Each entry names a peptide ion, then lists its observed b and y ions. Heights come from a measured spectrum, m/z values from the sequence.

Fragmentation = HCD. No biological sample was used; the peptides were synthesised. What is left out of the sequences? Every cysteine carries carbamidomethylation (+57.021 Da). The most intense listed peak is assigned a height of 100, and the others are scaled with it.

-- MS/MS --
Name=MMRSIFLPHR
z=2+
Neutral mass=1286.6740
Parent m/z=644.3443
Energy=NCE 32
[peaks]
175.12/100.0 (y1)
263.09/5.8 (b2)
409.23/30.7 (y3)
419.19/15.8 (b3)
488.76/3.5 (b8^2)
513.30/7.4 (y8^2)
522.31/10.0 (y4)
557.29/7.3 (b9^2)
619.31/3.6 (b5)
669.38/19.3 (y5)
766.37/12.5 (b6)
782.47/10.2 (y6)
869.50/36.9 (y7)
879.46/40.7 (b7)
1113.57/31.3 (b9)

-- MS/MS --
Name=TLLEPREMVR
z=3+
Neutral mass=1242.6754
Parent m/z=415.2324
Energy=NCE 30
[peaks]
175.12/10.8 (y1)
215.14/12.2 (b2)
274.19/0.4 (y2)
345.69/0.3 (y5^2)
394.22/70.5 (y6^2)
458.74/7.5 (y7^2)
515.28/100.0 (y8^2)
534.27/2.2 (y4)
571.82/17.5 (y9^2)
787.42/0.3 (y6)

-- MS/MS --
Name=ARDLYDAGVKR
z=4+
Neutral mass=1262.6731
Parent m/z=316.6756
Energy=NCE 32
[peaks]
175.12/55.1 (y1)
228.15/14.8 (b2)
230.16/12.5 (y4^2)
265.67/20.0 (y5^2)
303.21/22.5 (y2)
323.19/7.4 (y6^2)
343.17/100.0 (b3)
402.28/9.2 (y3)
456.26/18.5 (b4)
459.30/56.4 (y4)
530.34/31.3 (y5)
645.37/32.7 (y6)

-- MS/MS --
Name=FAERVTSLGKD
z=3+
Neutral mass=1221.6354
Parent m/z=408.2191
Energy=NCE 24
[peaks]
134.04/3.2 (y1)
216.63/1.0 (y4^2)
219.11/10.3 (b2)
252.63/1.5 (b4^2)
260.14/0.9 (y5^2)
262.14/4.1 (y2)
302.17/1.5 (b5^2)
310.67/0.5 (y6^2)
319.16/10.6 (y3)
352.69/3.2 (b6^2)
396.21/2.1 (b7^2)
432.25/4.7 (y4)
438.25/4.7 (y8^2)
502.77/62.5 (y9^2)
504.26/1.8 (b4)
519.28/9.1 (y5)
538.29/100.0 (y10^2)
545.31/0.3 (b10^2)
603.32/2.8 (b5)
620.33/3.2 (y6)
704.37/1.6 (b6)
719.39/0.4 (y7)
791.40/3.1 (b7)
904.49/0.5 (b8)
961.51/0.8 (b9)

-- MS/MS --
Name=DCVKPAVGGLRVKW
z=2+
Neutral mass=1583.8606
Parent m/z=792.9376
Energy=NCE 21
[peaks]
205.10/9.0 (y1)
276.06/17.9 (b2)
333.19/4.2 (y2)
375.13/38.8 (b3)
503.23/6.8 (b4)
605.87/23.6 (y11^2)
655.41/4.9 (y12^2)
690.89/100.0 (b13^2)
735.42/70.2 (y13^2)
770.39/14.5 (b7)
815.49/17.0 (y7)
1082.65/93.6 (y10)
1210.74/8.3 (y11)

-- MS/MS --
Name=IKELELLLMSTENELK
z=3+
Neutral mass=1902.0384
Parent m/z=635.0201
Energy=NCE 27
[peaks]
147.11/14.1 (y1)
260.20/7.0 (y2)
371.23/4.8 (b3)
410.71/6.2 (y7^2)
420.27/9.1 (b7^2)
476.23/11.0 (y8^2)
476.81/7.6 (b8^2)
484.31/4.0 (b4)
503.28/9.1 (y4)
532.77/3.6 (y9^2)
613.36/9.0 (b5)
632.33/18.7 (y5)
726.44/38.4 (b6)
733.37/32.5 (y6)
820.40/100.0 (y7)
839.52/75.5 (b7)
951.45/63.2 (y8)
1064.53/22.5 (y9)
1083.65/7.2 (b9)
1177.61/4.5 (y10)

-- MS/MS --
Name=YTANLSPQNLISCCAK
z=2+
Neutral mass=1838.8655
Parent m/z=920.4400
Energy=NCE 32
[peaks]
147.11/5.9 (y1)
218.15/3.5 (y2)
265.12/15.2 (b2)
336.16/2.3 (b3)
378.18/7.9 (y3)
450.20/14.6 (b4)
538.21/13.7 (y4)
547.26/1.3 (y9^2)
563.28/12.9 (b5)
595.79/12.3 (y10^2)
625.24/58.6 (y5)
639.30/4.0 (y11^2)
650.31/8.0 (b6)
738.33/24.7 (y6)
851.41/10.0 (y7)
875.43/0.8 (b8)
965.45/14.0 (y8)
1093.51/4.6 (y9)
1102.55/1.7 (b10)
1190.57/100.0 (y10)
1277.60/49.0 (y11)
1390.68/9.4 (y12)
1504.72/3.7 (y13)
1575.76/2.9 (y14)

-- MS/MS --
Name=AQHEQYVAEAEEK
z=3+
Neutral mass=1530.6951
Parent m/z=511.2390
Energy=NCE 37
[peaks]
147.11/16.7 (y1)
200.10/2.4 (b2)
233.61/1.1 (b4^2)
276.16/39.6 (y2)
297.64/5.4 (b5^2)
337.16/20.9 (b3)
338.66/0.9 (y6^2)
379.17/3.9 (b6^2)
388.20/4.2 (y7^2)
405.20/12.2 (y3)
428.70/0.4 (b7^2)
466.20/27.8 (b4)
476.24/49.2 (y4)
594.26/63.1 (b5)
605.28/29.0 (y5)
676.31/100.0 (y6)
757.33/47.1 (b6)
775.38/13.2 (y7)
856.39/3.2 (b7)
927.43/1.0 (b8)
938.45/1.8 (y8)
1195.55/0.4 (y10)